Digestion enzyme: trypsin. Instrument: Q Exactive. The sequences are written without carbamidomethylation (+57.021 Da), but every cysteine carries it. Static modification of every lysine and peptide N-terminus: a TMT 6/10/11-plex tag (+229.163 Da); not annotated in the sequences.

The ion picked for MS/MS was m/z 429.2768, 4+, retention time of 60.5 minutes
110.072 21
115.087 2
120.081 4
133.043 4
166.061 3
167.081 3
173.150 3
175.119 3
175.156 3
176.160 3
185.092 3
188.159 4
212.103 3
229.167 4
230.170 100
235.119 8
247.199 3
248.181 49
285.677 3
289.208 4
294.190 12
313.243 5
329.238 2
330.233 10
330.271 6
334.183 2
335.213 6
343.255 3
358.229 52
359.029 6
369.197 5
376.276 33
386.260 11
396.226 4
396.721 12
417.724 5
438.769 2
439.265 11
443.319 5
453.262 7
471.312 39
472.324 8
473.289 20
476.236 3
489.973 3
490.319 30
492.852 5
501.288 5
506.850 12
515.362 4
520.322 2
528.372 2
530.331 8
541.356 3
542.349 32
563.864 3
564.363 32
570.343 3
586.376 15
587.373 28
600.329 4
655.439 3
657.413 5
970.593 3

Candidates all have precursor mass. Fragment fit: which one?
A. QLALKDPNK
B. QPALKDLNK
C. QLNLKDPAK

A, sequence QLALKDPNK. Matched b and y fragment ions: 11 for A, 3 for B and 3 for C.

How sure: confident, 99%
Labelled peaks:
212.103  PN internal
230.170  tag ion
285.677  y3-NH3++
294.190  y3++
330.233  a1
358.229  b1
376.276  y1
443.319  a2
471.312  b2
473.289  y2-NH3
490.319  y2
506.850  b5++
530.331  y5++
542.349  b3
564.363  b6++
570.343  y3-NH3
586.376  LKD internal
587.373  y3
655.439  b4
657.413  ALKD internal